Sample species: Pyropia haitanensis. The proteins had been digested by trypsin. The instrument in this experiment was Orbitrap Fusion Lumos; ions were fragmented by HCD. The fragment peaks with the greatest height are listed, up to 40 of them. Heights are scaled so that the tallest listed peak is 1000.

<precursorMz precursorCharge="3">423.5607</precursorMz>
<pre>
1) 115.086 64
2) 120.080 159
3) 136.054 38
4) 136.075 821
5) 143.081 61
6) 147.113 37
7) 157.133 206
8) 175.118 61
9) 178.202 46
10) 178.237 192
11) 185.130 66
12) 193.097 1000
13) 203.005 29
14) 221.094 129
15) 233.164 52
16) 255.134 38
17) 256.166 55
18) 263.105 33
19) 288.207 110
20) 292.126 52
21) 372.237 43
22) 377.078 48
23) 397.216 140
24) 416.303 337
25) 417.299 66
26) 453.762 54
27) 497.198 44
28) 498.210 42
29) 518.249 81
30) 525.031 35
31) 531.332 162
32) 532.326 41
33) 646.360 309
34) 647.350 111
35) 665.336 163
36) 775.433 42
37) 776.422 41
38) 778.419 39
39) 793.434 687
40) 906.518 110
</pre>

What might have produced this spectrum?
GYAAIFDDLRK, 99%

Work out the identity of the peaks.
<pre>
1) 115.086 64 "n/a"
2) 120.080 159 "imm. F"
3) 136.054 38 "n/a"
4) 136.075 821 "imm. Y"
5) 143.081 61 "n/a"
6) 147.113 37 "y1"
7) 157.133 206 "n/a"
8) 175.118 61 "n/a"
9) 178.202 46 "n/a"
10) 178.237 192 "n/a"
11) 185.130 66 "int. AI"
12) 193.097 1000 "a2"
13) 203.005 29 "n/a"
14) 221.094 129 "b2"
15) 233.164 52 "n/a"
16) 255.134 38 "n/a"
17) 256.166 55 "int. AAI"
18) 263.105 33 "int. FD"
19) 288.207 110 "n/a"
20) 292.126 52 "b3"
21) 372.237 43 "n/a"
22) 377.078 48 "n/a"
23) 397.216 140 "y6²⁺"
24) 416.303 337 "y3"
25) 417.299 66 "n/a"
26) 453.762 54 "y7²⁺"
27) 497.198 44 "n/a"
28) 498.210 42 "n/a"
29) 518.249 81 "n/a"
30) 525.031 35 "n/a"
31) 531.332 162 "y4"
32) 532.326 41 "n/a"
33) 646.360 309 "y5"
34) 647.350 111 "n/a"
35) 665.336 163 "n/a"
36) 775.433 42 "y6-H2O"
37) 776.422 41 "n/a"
38) 778.419 39 "n/a"
39) 793.434 687 "y6"
40) 906.518 110 "y7"
</pre>

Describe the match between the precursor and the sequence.
Referenced to the computed m/z of 423.5593, the error is +3.3 ppm.

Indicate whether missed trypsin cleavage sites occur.
1, C-terminal to R10.

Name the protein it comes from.
Uncharacterized protein (I4F81_010392, A0ACC3CCR9, Pyropia yezoensis), residues 579 to 589.